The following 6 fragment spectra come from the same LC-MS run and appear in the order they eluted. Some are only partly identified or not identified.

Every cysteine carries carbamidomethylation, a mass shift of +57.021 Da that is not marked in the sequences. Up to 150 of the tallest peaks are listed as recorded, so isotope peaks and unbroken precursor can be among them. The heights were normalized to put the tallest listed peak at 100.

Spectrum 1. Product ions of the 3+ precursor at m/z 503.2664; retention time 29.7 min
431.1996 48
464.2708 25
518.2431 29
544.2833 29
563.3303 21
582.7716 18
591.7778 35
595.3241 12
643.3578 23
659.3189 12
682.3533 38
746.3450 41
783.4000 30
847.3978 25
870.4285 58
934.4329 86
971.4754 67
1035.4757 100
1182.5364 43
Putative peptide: ILVFTSTSDIHM(ox)K
Assignment confidence: 99%
Modified residues: oxidation on M12 | Precursor mass error: +1.4 ppm | Cleavages seen: 8 of 12
Annotated peaks: y3 (431.20), y4 (544.28), y5 (659.32), y6 (746.35), y7 (847.40), y8 (934.43), y9 (1035.48), y9 2+ (518.24), y10 (1182.54), y10 2+ (591.78), y6-CH4SO (682.35), y7-CH4SO (783.40), y8-CH4SO (870.43), y9-CH4SO (971.48), y10-H2O 2+ (582.77)

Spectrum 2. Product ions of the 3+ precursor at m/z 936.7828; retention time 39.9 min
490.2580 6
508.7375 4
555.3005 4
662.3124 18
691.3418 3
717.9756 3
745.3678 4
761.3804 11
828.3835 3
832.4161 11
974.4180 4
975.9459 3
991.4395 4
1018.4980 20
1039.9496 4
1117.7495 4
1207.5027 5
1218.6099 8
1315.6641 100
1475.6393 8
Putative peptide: NGAIEVDEYSQTSVPSIWAVGDVTDR
Assignment confidence: 90%
Modified residues: none | Precursor mass error: +0.6 ppm | Cleavages seen: 9 of 25
Annotated peaks: y4 (490.26), y6 (662.31), y7 (761.38), y8 (832.42), y9 (1018.50), y11 (1218.61), y12 (1315.66), b8 (828.38), b9 (991.44), b9-NH3 (974.42)

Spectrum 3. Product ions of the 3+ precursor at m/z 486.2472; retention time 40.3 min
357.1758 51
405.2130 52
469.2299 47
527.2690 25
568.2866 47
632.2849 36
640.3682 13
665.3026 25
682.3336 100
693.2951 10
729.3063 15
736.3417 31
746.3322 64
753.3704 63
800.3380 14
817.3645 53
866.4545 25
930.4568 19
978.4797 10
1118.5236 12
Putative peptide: AVLDQLANYFM(ox)R
Assignment confidence: 90%
Modified residues: oxidation on M11 | Precursor mass error: +1.2 ppm | Cleavages seen: 5 of 11
Annotated peaks: y3 (469.23), y4 (632.28), y5 (746.33), y6 (817.36), y7 (930.46), b6 (640.37), y4-CH4SO (568.29), y5-CH4SO (682.33), y5-NH3 (729.31), y6-CH4SO (753.37), y6-NH3 (800.34), y7-CH4SO (866.45), int LDQ (357.18)

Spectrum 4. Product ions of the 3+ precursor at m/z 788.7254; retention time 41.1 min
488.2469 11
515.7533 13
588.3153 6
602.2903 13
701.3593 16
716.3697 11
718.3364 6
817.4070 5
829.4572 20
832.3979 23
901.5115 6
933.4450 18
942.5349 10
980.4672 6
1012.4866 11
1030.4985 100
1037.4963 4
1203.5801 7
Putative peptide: VGIFDADVYGPSLPTMVNPESR
Assignment confidence: 90%
Modified residues: none | Precursor mass error: +3.2 ppm | Cleavages seen: 10 of 21
Annotated peaks: y4 (488.25), y5 (602.29), y6 (701.36), y7 (832.40), y8 (933.45), y9 (1030.50), y9 2+ (515.75), b7 (718.34), b8 (817.41), b9 (980.47), b10 (1037.50), y9-H2O (1012.49), b12-H2O (1203.58)

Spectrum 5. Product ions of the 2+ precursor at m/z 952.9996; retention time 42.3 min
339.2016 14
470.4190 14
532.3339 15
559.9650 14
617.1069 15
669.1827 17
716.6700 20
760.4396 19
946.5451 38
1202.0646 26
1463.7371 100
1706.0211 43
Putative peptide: SLLQSNCGVSVLDFIPR
Assignment confidence: 90%
Modified residues: only the fixed ones | Precursor mass error: +1.1 ppm | Cleavages seen: 4 of 16
Annotated peaks: y4 (532.33), y6 (760.44), y8 (946.55), y13 (1463.74)

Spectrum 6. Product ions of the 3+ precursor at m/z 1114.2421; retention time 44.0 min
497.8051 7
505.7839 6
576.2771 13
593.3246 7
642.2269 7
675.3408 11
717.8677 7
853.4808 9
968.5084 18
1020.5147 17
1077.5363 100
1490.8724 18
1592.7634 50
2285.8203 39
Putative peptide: ALPPDVLFIADPEGSLLGTGNSVGPTFVGNETR
Assignment confidence: 60%
Annotated peaks: y5 (576.28), y6 (675.34), y9 (1020.51), y10 (1077.54), y16 (1592.76), b6 (593.32), b8 (853.48)

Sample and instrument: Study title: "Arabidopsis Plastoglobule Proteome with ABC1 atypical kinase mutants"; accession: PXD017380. The sample under study is from Arabidopsis thaliana. Proteins were proteolysed with trypsin. Tandem mass spectra were obtained on Q Exactive.